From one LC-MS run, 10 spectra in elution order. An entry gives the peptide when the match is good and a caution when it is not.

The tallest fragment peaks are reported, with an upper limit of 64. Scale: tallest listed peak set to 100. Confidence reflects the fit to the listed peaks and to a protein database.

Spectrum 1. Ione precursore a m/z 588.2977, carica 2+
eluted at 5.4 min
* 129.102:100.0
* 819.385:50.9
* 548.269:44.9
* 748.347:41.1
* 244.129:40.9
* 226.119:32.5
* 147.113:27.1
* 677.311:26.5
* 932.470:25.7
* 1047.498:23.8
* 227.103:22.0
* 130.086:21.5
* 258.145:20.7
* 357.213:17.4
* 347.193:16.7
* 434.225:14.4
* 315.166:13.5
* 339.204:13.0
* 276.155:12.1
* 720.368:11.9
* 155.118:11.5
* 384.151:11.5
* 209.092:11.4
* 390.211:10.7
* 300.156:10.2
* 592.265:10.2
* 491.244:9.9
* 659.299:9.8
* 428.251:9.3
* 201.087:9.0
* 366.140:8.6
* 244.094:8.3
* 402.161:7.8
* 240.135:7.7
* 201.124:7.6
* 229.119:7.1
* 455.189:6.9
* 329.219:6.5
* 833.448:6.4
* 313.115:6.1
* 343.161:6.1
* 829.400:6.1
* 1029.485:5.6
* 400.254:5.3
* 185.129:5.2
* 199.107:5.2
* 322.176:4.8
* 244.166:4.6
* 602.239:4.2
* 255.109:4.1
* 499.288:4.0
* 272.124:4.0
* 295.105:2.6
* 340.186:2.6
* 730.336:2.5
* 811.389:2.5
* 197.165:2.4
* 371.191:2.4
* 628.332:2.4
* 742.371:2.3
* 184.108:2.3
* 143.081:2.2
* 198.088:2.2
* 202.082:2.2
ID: KDIAAEGGSAEK, probability 0.99
Precursor error: -1.8 ppm | Bonds covered: 11 of 11
Fragment ions:
m/z 129.10: y1-18
m/z 130.09: y1-17
m/z 143.08: internal AA
m/z 147.11: y1
m/z 185.13: internal IA
m/z 201.09: internal AE
m/z 201.12: internal DI-28
m/z 202.08: internal GGS
m/z 226.12: b2-18
m/z 227.10: b2-17
m/z 229.12: internal DI
m/z 244.09: internal EGG
m/z 244.13: b2
m/z 258.15: y2-18
m/z 272.12: internal AAE
m/z 276.16: y2
m/z 300.16: internal DIA
m/z 329.22: a3
m/z 339.20: b3-18
m/z 340.19: b3-17
m/z 347.19: y3
m/z 357.21: b3
m/z 371.19: internal DIAA
m/z 400.25: a4
m/z 428.25: b4
m/z 434.23: y4
m/z 491.24: y5
m/z 499.29: b5
m/z 548.27: y6
m/z 628.33: b6
m/z 659.30: y7-18
m/z 677.31: y7
m/z 730.34: y8-18
m/z 742.37: b8
m/z 748.35: y8
m/z 811.39: b9-18
m/z 819.39: y9
m/z 829.40: b9
m/z 932.47: y10
m/z 1029.49: b11
m/z 1047.50: y11

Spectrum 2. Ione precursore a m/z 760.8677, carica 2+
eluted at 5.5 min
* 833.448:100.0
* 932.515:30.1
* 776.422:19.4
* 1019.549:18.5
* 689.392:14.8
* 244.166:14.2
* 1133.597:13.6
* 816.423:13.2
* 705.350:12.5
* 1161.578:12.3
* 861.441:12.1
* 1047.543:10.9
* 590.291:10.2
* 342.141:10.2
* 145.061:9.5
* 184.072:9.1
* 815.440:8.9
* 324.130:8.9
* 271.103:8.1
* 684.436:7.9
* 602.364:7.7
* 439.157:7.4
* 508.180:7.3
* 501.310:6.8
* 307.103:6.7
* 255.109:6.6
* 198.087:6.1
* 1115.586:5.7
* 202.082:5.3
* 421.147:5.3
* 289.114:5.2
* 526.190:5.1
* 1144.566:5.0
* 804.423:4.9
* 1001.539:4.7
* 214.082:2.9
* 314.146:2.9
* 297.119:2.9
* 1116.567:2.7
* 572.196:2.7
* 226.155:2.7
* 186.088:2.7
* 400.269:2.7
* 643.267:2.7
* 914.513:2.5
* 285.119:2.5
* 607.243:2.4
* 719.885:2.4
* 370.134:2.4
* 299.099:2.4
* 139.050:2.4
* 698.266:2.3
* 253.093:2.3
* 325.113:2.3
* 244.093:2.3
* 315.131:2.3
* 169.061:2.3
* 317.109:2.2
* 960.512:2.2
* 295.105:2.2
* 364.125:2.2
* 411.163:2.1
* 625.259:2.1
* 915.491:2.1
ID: GSGS(fo)ANSVGSSTTRPK, probability 0.65; alternatively GSGSANS(fo)VGSSTTRPK, probability 0.15; alternatively something else, probability 0.20
Positional isomers that this scan does not fully resolve.
Fragment ions (top candidate):
m/z 145.06: b2
m/z 184.07: b3-18
m/z 186.09: internal AN
m/z 202.08: b3
m/z 226.16: y2-18
m/z 244.09: internal GS(fo)A
m/z 244.17: y2
m/z 289.11: a4
m/z 299.10: b4-18
m/z 317.11: b4
m/z 370.13: b5-18
m/z 400.27: y3
m/z 501.31: y4
m/z 572.20: b7-17
m/z 602.36: y5
m/z 689.39: y6
m/z 776.42: y7
m/z 815.44: y8-18
m/z 816.42: y8-17
m/z 833.45: y8
m/z 914.51: y9-18
m/z 915.49: y9-17
m/z 932.52: y9
m/z 1001.54: y10-18
m/z 1019.55: y10
m/z 1115.59: y11-18
m/z 1116.57: y11-17
m/z 1133.60: y11

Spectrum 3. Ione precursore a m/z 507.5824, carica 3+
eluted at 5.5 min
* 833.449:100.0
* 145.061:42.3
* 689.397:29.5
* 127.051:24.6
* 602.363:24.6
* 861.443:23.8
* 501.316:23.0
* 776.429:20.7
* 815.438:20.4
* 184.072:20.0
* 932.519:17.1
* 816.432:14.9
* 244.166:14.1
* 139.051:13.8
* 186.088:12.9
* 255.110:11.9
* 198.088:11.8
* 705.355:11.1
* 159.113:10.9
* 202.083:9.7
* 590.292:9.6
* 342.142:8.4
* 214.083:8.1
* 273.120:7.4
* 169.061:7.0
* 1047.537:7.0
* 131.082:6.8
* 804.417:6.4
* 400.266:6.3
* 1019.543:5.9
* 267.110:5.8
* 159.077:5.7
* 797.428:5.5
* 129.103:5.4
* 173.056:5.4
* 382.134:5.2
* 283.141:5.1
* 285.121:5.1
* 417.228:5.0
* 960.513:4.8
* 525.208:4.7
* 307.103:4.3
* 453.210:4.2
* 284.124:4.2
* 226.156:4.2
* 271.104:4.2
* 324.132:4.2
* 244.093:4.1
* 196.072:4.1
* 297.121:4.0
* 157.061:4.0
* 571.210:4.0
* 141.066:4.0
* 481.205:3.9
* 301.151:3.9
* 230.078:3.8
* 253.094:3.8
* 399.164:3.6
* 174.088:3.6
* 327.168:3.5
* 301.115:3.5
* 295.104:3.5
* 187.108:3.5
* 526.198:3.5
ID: no reliable match

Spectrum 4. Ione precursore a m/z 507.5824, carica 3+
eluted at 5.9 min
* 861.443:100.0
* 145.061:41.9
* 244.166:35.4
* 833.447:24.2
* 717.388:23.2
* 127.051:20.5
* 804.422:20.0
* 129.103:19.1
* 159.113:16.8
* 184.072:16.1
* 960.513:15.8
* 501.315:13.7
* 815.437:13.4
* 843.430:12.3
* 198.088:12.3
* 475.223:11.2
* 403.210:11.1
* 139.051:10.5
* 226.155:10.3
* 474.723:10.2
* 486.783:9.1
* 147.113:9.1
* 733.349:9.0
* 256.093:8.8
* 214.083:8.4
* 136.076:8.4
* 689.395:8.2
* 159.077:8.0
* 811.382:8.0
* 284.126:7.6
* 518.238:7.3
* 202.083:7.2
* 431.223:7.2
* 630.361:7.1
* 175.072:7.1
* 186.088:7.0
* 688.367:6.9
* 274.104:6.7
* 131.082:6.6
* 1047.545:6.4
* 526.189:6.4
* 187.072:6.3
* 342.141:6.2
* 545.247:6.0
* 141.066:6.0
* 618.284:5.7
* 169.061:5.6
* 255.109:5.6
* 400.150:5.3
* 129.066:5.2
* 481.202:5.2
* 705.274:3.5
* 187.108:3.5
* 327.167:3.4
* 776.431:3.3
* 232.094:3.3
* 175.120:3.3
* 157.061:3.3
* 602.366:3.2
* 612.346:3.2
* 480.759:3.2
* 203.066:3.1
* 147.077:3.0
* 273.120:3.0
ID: GSGSANSVGSST(fo)TRPK, probability 0.60; alternatively GSGSANSVGSS(fo)TTRPK, probability 0.10; alternatively GSGSANSVGS(fo)STTRPK, probability 0.10; alternatively GSGSANSVGSSTT(fo)RPK, probability 0.05
Positional isomers that this scan does not fully resolve.
Fragment ions (top candidate):
m/z 127.05: b2-18
m/z 129.10: y1-18
m/z 131.08: internal SA-28
m/z 141.07: internal SA-18
m/z 145.06: b2
m/z 147.08: internal SS-28
m/z 147.11: y1
m/z 157.06: internal SS-18
m/z 159.08: internal SA
m/z 159.11: internal SV-28
m/z 175.07: internal SS
m/z 184.07: b3-18
m/z 186.09: internal AN
m/z 187.11: internal SV
m/z 202.08: b3
m/z 214.08: internal SGS-18
m/z 226.16: y2-18
m/z 232.09: internal SGS
m/z 244.17: y2
m/z 255.11: internal SAN-18
m/z 273.12: internal SAN
m/z 342.14: b5-18
m/z 431.22: y8^2+
m/z 480.76: y9^2+
m/z 501.32: y4
m/z 612.35: y5-18
m/z 630.36: y5
m/z 717.39: y6
m/z 804.42: y7
m/z 843.43: y8-18
m/z 861.44: y8
m/z 960.51: y9
m/z 1047.55: y10

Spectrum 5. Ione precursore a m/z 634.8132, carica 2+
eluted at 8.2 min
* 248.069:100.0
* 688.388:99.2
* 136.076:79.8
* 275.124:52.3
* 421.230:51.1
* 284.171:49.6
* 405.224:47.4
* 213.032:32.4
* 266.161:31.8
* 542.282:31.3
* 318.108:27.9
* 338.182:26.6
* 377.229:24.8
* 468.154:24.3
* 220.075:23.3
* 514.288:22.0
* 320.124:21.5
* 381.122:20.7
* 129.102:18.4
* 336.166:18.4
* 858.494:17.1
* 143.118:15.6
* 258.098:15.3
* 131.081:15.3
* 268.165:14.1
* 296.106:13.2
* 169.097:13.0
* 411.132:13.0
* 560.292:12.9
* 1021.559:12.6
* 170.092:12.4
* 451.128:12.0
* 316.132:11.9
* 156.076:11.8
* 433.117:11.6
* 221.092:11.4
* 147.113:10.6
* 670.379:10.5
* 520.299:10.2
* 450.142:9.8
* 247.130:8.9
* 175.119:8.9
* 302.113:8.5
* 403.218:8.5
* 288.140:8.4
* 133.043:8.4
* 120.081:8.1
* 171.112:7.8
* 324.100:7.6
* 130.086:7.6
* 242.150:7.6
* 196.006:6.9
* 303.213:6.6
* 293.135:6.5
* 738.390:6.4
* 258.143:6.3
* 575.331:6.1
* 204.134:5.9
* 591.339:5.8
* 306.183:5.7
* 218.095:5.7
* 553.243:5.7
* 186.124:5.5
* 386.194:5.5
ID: SC(cam)YGIPAVHHK, probability 0.99
Precursor error: -1.0 ppm | Bonds covered: 9 of 10
Fragment ions:
m/z 129.10: y1-18
m/z 130.09: y1-17
m/z 133.04: immonium C(cam)
m/z 136.08: immonium Y
m/z 143.12: internal GI-28
m/z 147.11: y1
m/z 169.10: internal PA
m/z 171.11: internal GI
m/z 220.08: a2
m/z 221.09: internal YG
m/z 247.13: internal HH-28
m/z 248.07: b2
m/z 266.16: y2-18
m/z 268.17: internal GIP
m/z 275.12: internal HH
m/z 284.17: y2
m/z 296.11: internal C(cam)Y-28
m/z 324.10: internal C(cam)Y
m/z 381.12: internal C(cam)YG
m/z 403.22: y3-18
m/z 405.22: internal PAVH
m/z 411.13: b3
m/z 421.23: y3
m/z 450.14: b4-18
m/z 468.15: b4
m/z 520.30: y4
m/z 542.28: internal PAVHH
m/z 591.34: y5
m/z 688.39: y6
m/z 858.49: y8
m/z 1021.56: y9

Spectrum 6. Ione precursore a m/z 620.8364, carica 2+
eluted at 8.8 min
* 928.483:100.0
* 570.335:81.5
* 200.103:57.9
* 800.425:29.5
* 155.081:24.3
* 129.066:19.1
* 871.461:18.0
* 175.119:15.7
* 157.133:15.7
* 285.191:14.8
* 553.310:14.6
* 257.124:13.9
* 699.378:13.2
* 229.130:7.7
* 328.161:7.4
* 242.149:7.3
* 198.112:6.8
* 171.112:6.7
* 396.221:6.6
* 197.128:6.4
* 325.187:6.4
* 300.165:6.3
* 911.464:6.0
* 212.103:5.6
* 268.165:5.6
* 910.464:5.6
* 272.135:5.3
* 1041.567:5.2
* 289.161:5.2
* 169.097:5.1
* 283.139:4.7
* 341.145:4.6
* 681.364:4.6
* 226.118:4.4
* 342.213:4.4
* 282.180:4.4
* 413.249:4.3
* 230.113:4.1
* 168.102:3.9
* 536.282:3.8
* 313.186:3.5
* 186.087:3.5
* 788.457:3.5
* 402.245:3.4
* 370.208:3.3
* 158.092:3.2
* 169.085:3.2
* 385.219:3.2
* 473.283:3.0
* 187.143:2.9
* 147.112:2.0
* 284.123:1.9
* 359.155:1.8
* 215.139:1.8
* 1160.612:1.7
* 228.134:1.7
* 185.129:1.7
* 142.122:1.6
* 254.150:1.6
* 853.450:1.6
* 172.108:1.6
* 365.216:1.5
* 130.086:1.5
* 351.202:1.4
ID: AGAIGATEPALNR, probability 0.99
Precursor error: +0.9 ppm | Bonds covered: 11 of 12
Fragment ions:
m/z 129.07: b2
m/z 157.13: internal AI-28
m/z 158.09: y1-17
m/z 169.10: internal PA
m/z 171.11: internal IG
m/z 172.11: a3
m/z 175.12: y1
m/z 185.13: internal AI
m/z 200.10: b3
m/z 212.10: internal GAT-18
m/z 228.13: internal LN
m/z 230.11: internal GAT
m/z 242.15: internal GAI
m/z 272.14: y2-17
m/z 282.18: internal PAL
m/z 285.19: a4
m/z 289.16: y2
m/z 313.19: b4
m/z 342.21: a5
m/z 359.16: internal GATE
m/z 370.21: b5
m/z 385.22: y3-17
m/z 396.22: internal PALN
m/z 402.25: y3
m/z 473.28: y4
m/z 553.31: y5-17
m/z 570.34: y5
m/z 681.36: y6-18
m/z 699.38: y6
m/z 800.43: y7
m/z 853.45: y8-18
m/z 871.46: y8
m/z 910.46: y9-18
m/z 911.46: y9-17
m/z 928.48: y9
m/z 1041.57: y10

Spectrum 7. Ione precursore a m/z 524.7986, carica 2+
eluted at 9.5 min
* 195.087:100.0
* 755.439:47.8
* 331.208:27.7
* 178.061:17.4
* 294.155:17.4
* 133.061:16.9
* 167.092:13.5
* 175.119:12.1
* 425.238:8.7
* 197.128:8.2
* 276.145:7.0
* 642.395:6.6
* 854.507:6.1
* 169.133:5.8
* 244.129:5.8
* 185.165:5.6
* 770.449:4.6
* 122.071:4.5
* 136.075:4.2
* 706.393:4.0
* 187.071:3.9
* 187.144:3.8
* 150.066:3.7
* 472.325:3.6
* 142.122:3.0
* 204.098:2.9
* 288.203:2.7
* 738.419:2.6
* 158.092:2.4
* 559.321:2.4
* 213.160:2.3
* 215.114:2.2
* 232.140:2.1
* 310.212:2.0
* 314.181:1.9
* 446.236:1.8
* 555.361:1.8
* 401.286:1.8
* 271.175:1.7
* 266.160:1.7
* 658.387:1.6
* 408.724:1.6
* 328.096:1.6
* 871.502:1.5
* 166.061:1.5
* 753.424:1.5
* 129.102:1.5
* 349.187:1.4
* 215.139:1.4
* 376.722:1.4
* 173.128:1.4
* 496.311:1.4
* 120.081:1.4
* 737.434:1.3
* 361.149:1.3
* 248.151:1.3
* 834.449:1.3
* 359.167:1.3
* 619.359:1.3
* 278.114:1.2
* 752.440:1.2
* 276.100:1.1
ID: GHVPVLDVGR, probability 0.99
Precursor error: +0.1 ppm | Bonds covered: 8 of 9
Fragment ions:
m/z 158.09: y1-17
m/z 167.09: a2
m/z 169.13: internal VP-28
m/z 175.12: y1
m/z 185.17: internal VL-28
m/z 195.09: b2
m/z 197.13: internal VP
m/z 213.16: internal VL
m/z 215.11: y2-17
m/z 232.14: y2
m/z 266.16: a3
m/z 276.15: b3-18
m/z 294.16: b3
m/z 310.21: internal PVL
m/z 314.18: y3-17
m/z 331.21: y3
m/z 425.24: internal PVLD
m/z 446.24: y4
m/z 559.32: y5
m/z 658.39: y6
m/z 737.43: y7-18
m/z 738.42: y7-17
m/z 755.44: y7
m/z 854.51: y8

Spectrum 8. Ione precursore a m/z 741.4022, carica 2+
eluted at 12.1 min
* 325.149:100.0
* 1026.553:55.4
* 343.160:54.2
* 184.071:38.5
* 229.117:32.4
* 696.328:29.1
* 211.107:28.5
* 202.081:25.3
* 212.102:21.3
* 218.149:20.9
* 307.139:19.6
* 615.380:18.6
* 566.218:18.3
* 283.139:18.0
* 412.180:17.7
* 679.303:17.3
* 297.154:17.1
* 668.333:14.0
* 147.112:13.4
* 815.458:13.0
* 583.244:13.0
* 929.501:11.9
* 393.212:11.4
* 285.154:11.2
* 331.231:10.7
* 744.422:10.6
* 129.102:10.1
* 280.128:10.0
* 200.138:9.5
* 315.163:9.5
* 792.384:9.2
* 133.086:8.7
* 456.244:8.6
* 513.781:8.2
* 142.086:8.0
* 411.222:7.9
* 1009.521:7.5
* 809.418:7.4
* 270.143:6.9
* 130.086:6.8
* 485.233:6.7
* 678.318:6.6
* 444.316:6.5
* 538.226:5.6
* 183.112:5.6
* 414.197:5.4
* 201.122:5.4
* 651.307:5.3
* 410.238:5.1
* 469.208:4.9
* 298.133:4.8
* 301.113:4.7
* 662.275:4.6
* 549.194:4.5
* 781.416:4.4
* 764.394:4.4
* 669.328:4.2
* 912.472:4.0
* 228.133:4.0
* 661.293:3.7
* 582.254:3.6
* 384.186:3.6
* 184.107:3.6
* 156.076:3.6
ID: (fo)-LSNLPNAEGNLIAK, probability 0.85; alternatively LS(fo)NLPNAEGNLIAK, probability 0.05
Positional isomers that this scan does not fully resolve.
Precursor error: +0.9 ppm | Bonds covered: 12 of 13
Fragment ions (top candidate):
m/z 129.10: y1-18
m/z 130.09: y1-17
m/z 142.09: b1
m/z 147.11: y1
m/z 184.07: internal SN-18
m/z 184.11: internal PN-28
m/z 200.14: y2-18
m/z 201.12: a2
m/z 202.08: internal SN
m/z 211.11: b2-18
m/z 212.10: internal PN
m/z 218.15: y2
m/z 228.13: internal NL
m/z 229.12: b2
m/z 283.14: internal PNA
m/z 285.15: internal GNL
m/z 301.11: internal EGN
m/z 315.16: a3
m/z 325.15: b3-18
m/z 331.23: y3
m/z 343.16: b3
m/z 412.18: internal PNAE
m/z 414.20: internal EGNL
m/z 444.32: y4
m/z 456.24: b4
m/z 513.78: y10^2+
m/z 583.24: internal PNAEGN
m/z 615.38: y6
m/z 744.42: y7
m/z 815.46: y8
m/z 912.47: y9-17
m/z 929.50: y9
m/z 1009.52: y10-17
m/z 1026.55: y10

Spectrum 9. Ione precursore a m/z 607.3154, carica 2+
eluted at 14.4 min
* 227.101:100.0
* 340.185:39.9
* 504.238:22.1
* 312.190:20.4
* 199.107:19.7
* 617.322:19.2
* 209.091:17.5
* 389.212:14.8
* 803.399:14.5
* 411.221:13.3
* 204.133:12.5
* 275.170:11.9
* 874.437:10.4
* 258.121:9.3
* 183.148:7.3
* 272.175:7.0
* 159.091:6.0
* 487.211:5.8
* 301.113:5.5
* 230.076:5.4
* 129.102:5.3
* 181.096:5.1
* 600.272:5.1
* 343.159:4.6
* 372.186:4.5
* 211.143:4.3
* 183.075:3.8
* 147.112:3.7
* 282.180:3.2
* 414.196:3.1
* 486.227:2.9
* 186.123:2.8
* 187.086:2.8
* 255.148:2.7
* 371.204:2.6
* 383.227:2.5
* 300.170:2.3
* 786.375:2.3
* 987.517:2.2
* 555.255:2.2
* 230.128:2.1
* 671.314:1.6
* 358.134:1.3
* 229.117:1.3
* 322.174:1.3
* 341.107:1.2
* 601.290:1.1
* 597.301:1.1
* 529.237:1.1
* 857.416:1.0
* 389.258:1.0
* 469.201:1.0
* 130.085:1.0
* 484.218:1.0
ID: (fo)-TPLAWIDNAGK, probability 0.90
Precursor error: +1.9 ppm | Bonds covered: 9 of 10
Fragment ions:
m/z 129.10: y1-18
m/z 130.09: y1-17
m/z 147.11: y1
m/z 159.09: immonium W
m/z 183.15: internal PL-28
m/z 186.12: y2-18
m/z 199.11: a2
m/z 204.13: y2
m/z 209.09: b2-18
m/z 211.14: internal PL
m/z 227.10: b2
m/z 229.12: internal ID
m/z 230.08: internal DN
m/z 230.13: internal AW-28
m/z 258.12: internal AW
m/z 272.18: internal WI-28
m/z 275.17: y3
m/z 282.18: internal PLA
m/z 300.17: internal WI
m/z 301.11: internal DNA
m/z 312.19: a3
m/z 322.17: b3-18
m/z 340.19: b3
m/z 343.16: internal IDN
m/z 358.13: internal DNAG
m/z 371.20: y4-18
m/z 372.19: y4-17
m/z 383.23: a4
m/z 389.21: y4
m/z 411.22: b4
m/z 414.20: internal IDNA
m/z 486.23: y5-18
m/z 487.21: y5-17
m/z 504.24: y5
m/z 529.24: internal WIDN
m/z 597.30: b5
m/z 617.32: y6
m/z 786.38: y7-17
m/z 803.40: y7
m/z 857.42: y8-17
m/z 874.44: y8
m/z 987.52: y9

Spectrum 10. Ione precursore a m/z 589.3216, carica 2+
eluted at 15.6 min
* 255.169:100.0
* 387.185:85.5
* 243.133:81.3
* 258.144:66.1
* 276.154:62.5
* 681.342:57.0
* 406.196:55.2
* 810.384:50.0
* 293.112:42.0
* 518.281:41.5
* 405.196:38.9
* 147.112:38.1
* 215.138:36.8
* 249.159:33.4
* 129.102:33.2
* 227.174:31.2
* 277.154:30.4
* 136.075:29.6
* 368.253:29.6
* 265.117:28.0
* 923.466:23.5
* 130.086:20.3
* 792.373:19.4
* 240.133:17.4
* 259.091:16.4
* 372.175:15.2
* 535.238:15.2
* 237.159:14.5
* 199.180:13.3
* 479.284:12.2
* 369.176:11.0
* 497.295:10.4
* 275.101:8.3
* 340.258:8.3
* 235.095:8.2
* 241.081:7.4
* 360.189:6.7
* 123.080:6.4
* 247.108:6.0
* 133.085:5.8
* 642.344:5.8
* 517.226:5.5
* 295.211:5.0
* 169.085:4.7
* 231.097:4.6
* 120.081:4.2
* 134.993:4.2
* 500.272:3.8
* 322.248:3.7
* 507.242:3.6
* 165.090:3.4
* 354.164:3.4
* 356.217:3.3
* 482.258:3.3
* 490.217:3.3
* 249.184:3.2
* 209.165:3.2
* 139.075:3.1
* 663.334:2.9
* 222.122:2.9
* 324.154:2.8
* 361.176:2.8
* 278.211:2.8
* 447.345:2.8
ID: (fo)-LLLEYLEEK, probability 0.90
Precursor error: +0.7 ppm | Bonds covered: 7 of 8 | Taxon: Schistosoma japonicum
Fragment ions:
m/z 129.10: y1-18
m/z 130.09: y1-17
m/z 136.08: immonium Y
m/z 147.11: y1
m/z 215.14: internal LE-28
m/z 227.17: a2
m/z 231.10: internal EE-28
m/z 237.16: b2-18
m/z 241.08: internal EE-18
m/z 243.13: internal LE
m/z 249.16: internal YL-28
m/z 255.17: b2
m/z 258.14: y2-18
m/z 259.09: internal EE
m/z 265.12: internal EY-28
m/z 275.10: internal EY-18
m/z 276.15: y2
m/z 277.15: internal YL
m/z 293.11: internal EY
m/z 340.26: a3
m/z 354.16: internal LEE-18
m/z 356.22: internal LLE
m/z 368.25: b3
m/z 372.18: internal LEE
m/z 387.19: y3-18
m/z 405.20: y3
m/z 406.20: internal LEY
m/z 479.28: b4-18
m/z 497.30: b4
m/z 500.27: y4-18
m/z 518.28: y4
m/z 535.24: internal EYLE
m/z 642.34: b5-18
m/z 663.33: y5-18
m/z 681.34: y5
m/z 792.37: y6-18
m/z 810.38: y6
m/z 923.47: y7

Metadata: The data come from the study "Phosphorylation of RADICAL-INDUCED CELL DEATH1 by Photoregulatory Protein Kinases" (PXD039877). Source species: Arabidopsis thaliana. The study asks which kinases phosphorylate the plant transcriptional co-regulator RCD1 and where. Recombinant GST-RCD1 was phosphorylated in vitro by each of four photoregulatory protein kinases (PPK1-4) or left without kinase, and phosphopeptides were mapped by LC-MS/MS; an in vivo immunoprecipitate of RCD1 from Arabidopsis was also analysed. In vitro kinase assay with GST-RCD1 and GST-PPKs; SDS-PAGE, in-gel trypsin digestion, TiO2 phosphopeptide enrichment. Sample conditions: material: recombinant GST-RCD1 protein; treatment: in vitro kinase assay with GST-PPK3; extract: TiO2 phosphopeptide enrichment. Digested with trypsin. Acquired on Q Exactive HF with HCD.